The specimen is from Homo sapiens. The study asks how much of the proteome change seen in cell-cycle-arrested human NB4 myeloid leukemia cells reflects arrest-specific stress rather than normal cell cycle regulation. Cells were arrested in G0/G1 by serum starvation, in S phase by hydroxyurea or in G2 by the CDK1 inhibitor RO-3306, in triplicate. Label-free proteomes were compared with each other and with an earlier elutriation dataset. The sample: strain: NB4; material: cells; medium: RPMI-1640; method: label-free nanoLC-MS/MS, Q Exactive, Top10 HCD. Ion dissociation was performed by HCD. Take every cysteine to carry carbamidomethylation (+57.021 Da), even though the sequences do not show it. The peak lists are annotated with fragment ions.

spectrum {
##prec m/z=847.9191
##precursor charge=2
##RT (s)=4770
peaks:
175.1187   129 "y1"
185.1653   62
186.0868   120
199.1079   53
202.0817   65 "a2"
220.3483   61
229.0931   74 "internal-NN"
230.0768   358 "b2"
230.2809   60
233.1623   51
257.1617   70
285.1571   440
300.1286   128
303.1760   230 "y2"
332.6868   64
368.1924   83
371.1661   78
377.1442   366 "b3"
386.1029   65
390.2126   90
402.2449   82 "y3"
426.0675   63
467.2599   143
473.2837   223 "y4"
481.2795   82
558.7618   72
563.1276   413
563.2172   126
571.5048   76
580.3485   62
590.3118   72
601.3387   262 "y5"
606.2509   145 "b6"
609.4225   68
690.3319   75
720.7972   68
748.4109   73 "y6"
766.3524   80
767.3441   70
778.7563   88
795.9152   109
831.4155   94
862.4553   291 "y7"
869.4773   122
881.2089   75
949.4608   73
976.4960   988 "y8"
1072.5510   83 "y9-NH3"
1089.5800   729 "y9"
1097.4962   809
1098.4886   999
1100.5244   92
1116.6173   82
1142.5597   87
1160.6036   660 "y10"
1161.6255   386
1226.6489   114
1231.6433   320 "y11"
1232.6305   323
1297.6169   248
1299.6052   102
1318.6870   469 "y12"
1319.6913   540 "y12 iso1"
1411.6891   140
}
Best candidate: NDFSAALNNFQAVQR
Probability correct: 0.99
Mods: none
Chemical formula: C73H111N23O24
Calculated monoisotopic mass: 1693.8172 Da
Mass error: +3.8 ppm
Share of listed intensity explained: 47%
Bonds covered: 13 of 14
Precursor neutral mass: 1693.824 Da
Residues whose order the peaks leave open: N1-D2